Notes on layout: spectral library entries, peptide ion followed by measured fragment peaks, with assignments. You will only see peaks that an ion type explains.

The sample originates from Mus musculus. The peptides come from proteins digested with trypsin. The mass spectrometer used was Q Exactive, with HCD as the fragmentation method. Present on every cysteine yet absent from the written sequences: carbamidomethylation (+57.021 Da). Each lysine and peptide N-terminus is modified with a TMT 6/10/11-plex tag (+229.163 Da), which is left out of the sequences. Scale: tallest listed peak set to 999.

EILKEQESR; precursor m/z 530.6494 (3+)
```text
mz 112.088 intensity 79 "imm(R-NH3)"
mz 158.093 intensity 113 "y1-NH3"
mz 175.119 intensity 208 "y1"
mz 230.171 intensity 999 "whole tag"
mz 245.126 intensity 80 "y2-NH3"
mz 262.151 intensity 615 "y2"
mz 331.218 intensity 68 "a1"
mz 359.213 intensity 220 "b1"
mz 471.824 intensity 158 "b4++"
mz 472.297 intensity 134 "b2"
mz 519.253 intensity 73 "y4"
mz 536.346 intensity 134 "b5++"
mz 585.382 intensity 66 "b3"
mz 600.374 intensity 146 "b6++"
mz 616.364 intensity 83 "y8++"
mz 664.895 intensity 140 "b7++"
```
Assignment confidence: 99%

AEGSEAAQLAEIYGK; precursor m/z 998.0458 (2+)
```text
mz 136.076 intensity 23 "imm(Y)"
mz 185.129 intensity 22 "internal LA"
mz 200.103 intensity 38 "internal AQ"
mz 201.087 intensity 48 "internal EA"
mz 230.171 intensity 999 "whole tag"
mz 242.150 intensity 22 "internal QL"
mz 273.213 intensity 189 "a1"
mz 301.208 intensity 272 "b1"
mz 313.186 intensity 22 "internal AQL"
mz 314.172 intensity 29 "internal LAE"
mz 376.276 intensity 251 "y1"
mz 402.256 intensity 128 "a2"
mz 430.251 intensity 329 "b2"
mz 433.298 intensity 465 "y2"
mz 487.273 intensity 137 "b3"
mz 546.310 intensity 102 "a4"
mz 556.295 intensity 42 "b4-H2O"
mz 574.304 intensity 195 "b4"
mz 596.362 intensity 507 "y3"
mz 675.351 intensity 151 "a5"
mz 685.334 intensity 39 "b5-H2O"
mz 703.346 intensity 465 "b5"
mz 709.445 intensity 264 "y4"
mz 746.391 intensity 56 "a6"
mz 774.384 intensity 357 "b6"
mz 817.427 intensity 36 "a7"
mz 820.478 intensity 29 "y5-H2O"
mz 838.489 intensity 120 "y5"
mz 845.421 intensity 213 "b7"
mz 909.526 intensity 196 "y6"
mz 945.485 intensity 76 "a8"
mz 955.473 intensity 25 "b8-H2O"
mz 973.480 intensity 362 "b8"
mz 989.039 intensity 35 "parent-H2O++"
mz 989.538 intensity 52 "parent-NH3++"
mz 1022.610 intensity 106 "y7"
mz 1086.564 intensity 142 "b9"
mz 1132.662 intensity 21 "y8-H2O"
mz 1133.643 intensity 34 "y8-NH3"
mz 1150.661 intensity 31 "y8"
mz 1157.598 intensity 91 "b10"
mz 1221.707 intensity 43 "y9"
mz 1258.650 intensity 24 "a11"
mz 1286.646 intensity 138 "b11"
mz 1292.741 intensity 49 "y10"
mz 1399.732 intensity 56 "b12"
mz 1565.836 intensity 25 "y13"
mz 1566.832 intensity 29 "y13 M+1"
```
Assignment confidence: 99%

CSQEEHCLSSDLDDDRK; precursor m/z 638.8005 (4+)
```text
mz 102.056 intensity 109 "imm(E)"
mz 110.072 intensity 999 "imm(H)"
mz 133.043 intensity 69 "imm(C(cam))"
mz 201.124 intensity 39 "internal LS"
mz 229.118 intensity 50 "internal DL"
mz 230.170 intensity 651 "whole tag"
mz 246.127 intensity 127 "internal CL-CO"
mz 249.098 intensity 91 "internal EH-H2O"
mz 258.179 intensity 39 "y2-NH3++"
mz 266.692 intensity 558 "y2++"
mz 267.109 intensity 56 "internal EH"
mz 274.122 intensity 44 "internal CL"
mz 298.097 intensity 90 "internal HC"
mz 324.206 intensity 701 "y3++"
mz 376.276 intensity 246 "y1"
mz 381.719 intensity 267 "y4++"
mz 390.201 intensity 129 "b1"
mz 477.232 intensity 80 "b2"
mz 495.775 intensity 330 "y6++"
mz 500.722 intensity 258 "b6++"
mz 532.377 intensity 62 "y2"
mz 577.298 intensity 49 "a3"
mz 580.738 intensity 114 "b7++"
mz 596.806 intensity 68 "y8++"
mz 605.292 intensity 235 "b3"
mz 647.404 intensity 40 "y3"
mz 696.862 intensity 195 "y10++"
mz 706.342 intensity 107 "a4"
mz 734.335 intensity 326 "b4"
mz 768.372 intensity 47 "y11-NH3++"
mz 776.878 intensity 135 "y11++"
mz 781.827 intensity 41 "b11++"
mz 835.380 intensity 117 "a5"
mz 863.377 intensity 519 "b5"
mz 1000.433 intensity 38 "b6"
```
Assignment confidence: 99%

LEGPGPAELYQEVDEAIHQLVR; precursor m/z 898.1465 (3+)
```text
mz 101.072 intensity 73 "imm(Q)"
mz 102.056 intensity 105 "imm(E)"
mz 110.072 intensity 236 "imm(H)"
mz 136.076 intensity 786 "imm(Y)"
mz 141.103 intensity 58 "internal PA-CO"
mz 169.097 intensity 122 "internal PA"
mz 175.119 intensity 277 "y1"
mz 201.087 intensity 50 "internal AE"
mz 230.170 intensity 221 "whole tag"
mz 240.098 intensity 76 "internal QE-H2O"
mz 245.078 intensity 104 "internal DE"
mz 258.109 intensity 106 "internal QE"
mz 266.126 intensity 76 "internal HQ"
mz 274.188 intensity 87 "y2"
mz 292.129 intensity 178 "internal YQ"
mz 298.140 intensity 188 "internal PAE"
mz 315.260 intensity 90 "a1"
mz 326.699 intensity 102 "y5++"
mz 343.255 intensity 180 "b1"
mz 387.272 intensity 107 "y3"
mz 421.172 intensity 53 "internal YQE"
mz 444.302 intensity 66 "a2"
mz 472.298 intensity 323 "b2"
mz 511.308 intensity 68 "b3-H2O"
mz 515.331 intensity 206 "y4"
mz 529.320 intensity 299 "b3"
mz 626.372 intensity 61 "b4"
mz 652.390 intensity 425 "y5"
mz 655.397 intensity 57 "a5"
mz 665.383 intensity 263 "b5-H2O"
mz 683.393 intensity 999 "b5"
mz 765.474 intensity 123 "y6"
mz 823.487 intensity 107 "a7"
mz 836.509 intensity 191 "y7"
mz 851.484 intensity 248 "b7"
mz 947.545 intensity 58 "y8-H2O"
mz 952.529 intensity 78 "a8"
mz 965.554 intensity 208 "y8"
mz 980.527 intensity 606 "b8"
mz 1080.579 intensity 220 "y9"
mz 1093.612 intensity 239 "b9"
mz 1179.645 intensity 155 "y10"
mz 1256.677 intensity 86 "b10"
mz 1308.690 intensity 95 "y11"
mz 1419.727 intensity 50 "y12-NH3"
mz 1420.728 intensity 50 "y12-NH3 M+1"
```
Assignment confidence: 99%

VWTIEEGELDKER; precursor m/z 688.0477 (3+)
```text
mz 102.056 intensity 85 "imm(E)"
mz 112.087 intensity 109 "imm(R-NH3)"
mz 158.093 intensity 98 "y1-NH3"
mz 159.092 intensity 76 "imm(W)"
mz 175.119 intensity 948 "y1"
mz 230.171 intensity 999 "whole tag"
mz 301.244 intensity 182 "a1"
mz 329.239 intensity 268 "b1"
mz 331.214 intensity 652 "y3++"
mz 380.215 intensity 69 "y4-NH3++"
mz 388.727 intensity 259 "y4++"
mz 445.270 intensity 77 "y5++"
mz 515.318 intensity 122 "b2"
mz 538.302 intensity 90 "y7++"
mz 598.357 intensity 55 "b3-H2O"
mz 616.366 intensity 194 "b3"
mz 661.420 intensity 173 "y3"
mz 729.450 intensity 75 "b4"
mz 776.446 intensity 80 "y4"
mz 858.494 intensity 86 "b5"
mz 867.451 intensity 75 "y12++"
```
Assignment confidence: 99%